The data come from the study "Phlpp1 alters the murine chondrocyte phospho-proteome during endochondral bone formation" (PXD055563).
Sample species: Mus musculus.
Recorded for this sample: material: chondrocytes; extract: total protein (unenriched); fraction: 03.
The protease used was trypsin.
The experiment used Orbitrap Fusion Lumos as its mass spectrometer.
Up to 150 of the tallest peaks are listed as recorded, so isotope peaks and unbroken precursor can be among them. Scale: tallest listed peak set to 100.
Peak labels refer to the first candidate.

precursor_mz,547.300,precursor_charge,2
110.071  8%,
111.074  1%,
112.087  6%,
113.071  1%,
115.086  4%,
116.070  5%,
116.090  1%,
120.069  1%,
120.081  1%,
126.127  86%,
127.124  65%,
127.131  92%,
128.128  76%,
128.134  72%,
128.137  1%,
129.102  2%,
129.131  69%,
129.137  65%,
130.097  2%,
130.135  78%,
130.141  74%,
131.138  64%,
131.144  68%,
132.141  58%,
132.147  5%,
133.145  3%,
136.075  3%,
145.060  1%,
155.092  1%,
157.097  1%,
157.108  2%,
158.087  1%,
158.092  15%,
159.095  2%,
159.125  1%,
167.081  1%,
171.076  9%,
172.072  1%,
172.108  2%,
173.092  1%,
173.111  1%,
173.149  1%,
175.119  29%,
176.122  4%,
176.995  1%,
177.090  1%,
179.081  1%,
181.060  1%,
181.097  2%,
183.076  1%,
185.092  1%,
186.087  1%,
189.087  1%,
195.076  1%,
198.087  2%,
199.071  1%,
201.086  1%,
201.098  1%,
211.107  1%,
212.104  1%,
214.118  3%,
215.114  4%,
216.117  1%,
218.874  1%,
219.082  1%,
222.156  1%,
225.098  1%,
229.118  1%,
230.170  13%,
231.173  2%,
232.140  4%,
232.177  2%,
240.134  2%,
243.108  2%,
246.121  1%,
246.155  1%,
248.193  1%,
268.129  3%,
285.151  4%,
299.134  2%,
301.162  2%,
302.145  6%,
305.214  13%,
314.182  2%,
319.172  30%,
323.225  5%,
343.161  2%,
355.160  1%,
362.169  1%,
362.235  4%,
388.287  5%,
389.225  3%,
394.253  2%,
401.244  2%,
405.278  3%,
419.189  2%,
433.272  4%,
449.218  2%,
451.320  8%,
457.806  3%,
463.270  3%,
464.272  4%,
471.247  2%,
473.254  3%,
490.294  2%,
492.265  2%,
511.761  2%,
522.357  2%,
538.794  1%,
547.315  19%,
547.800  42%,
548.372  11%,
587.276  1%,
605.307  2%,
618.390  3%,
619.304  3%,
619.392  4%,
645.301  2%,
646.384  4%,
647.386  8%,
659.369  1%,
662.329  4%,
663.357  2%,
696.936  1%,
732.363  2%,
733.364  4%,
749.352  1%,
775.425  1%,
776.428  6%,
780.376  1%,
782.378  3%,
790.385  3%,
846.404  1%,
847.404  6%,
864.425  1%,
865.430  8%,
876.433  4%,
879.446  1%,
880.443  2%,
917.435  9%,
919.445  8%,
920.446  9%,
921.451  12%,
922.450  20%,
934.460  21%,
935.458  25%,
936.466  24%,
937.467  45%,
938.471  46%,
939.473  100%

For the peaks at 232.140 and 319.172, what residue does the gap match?
The gap is 87.032, which matches serine (S), residue mass 87.032.

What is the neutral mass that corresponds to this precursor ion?
Using (m/z − 1.00728) × 2, the mass is 1092.585 Da.

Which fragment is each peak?
175.119: y1
232.140: y2
319.172: y3
732.363: y8
362.235: b1
433.272: b2
490.294: b3
646.384: b5
775.425: b6
157.108: y1-H2O
158.092: y1-NH3
215.114: y2-NH3
301.162: y3-H2O
302.145: y3-NH3
587.276: y6-NH3
405.278: a2
618.390: a5
112.087: immonium R-NH3
305.214: tag ion
126.127: tag reporter
127.124: tag reporter
127.131: tag reporter
128.128: tag reporter
128.134: tag reporter
128.137: tag reporter
129.131: tag reporter
129.137: tag reporter
130.135: tag reporter
130.141: tag reporter
131.138: tag reporter
131.144: tag reporter
132.141: tag reporter
132.147: tag reporter
133.145: tag reporter
159.095: y1-NH3 iso1
176.122: y1 iso1
216.117: y2-NH3 iso1

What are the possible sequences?
[TMTpro]-GAGGVESGR (confidence 0.99)

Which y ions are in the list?
y1, y2, y3 and y8.

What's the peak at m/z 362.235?
The ion b1 accounts for m/z 362.235: the first residue (G), charge 1+.

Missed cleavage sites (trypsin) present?
None.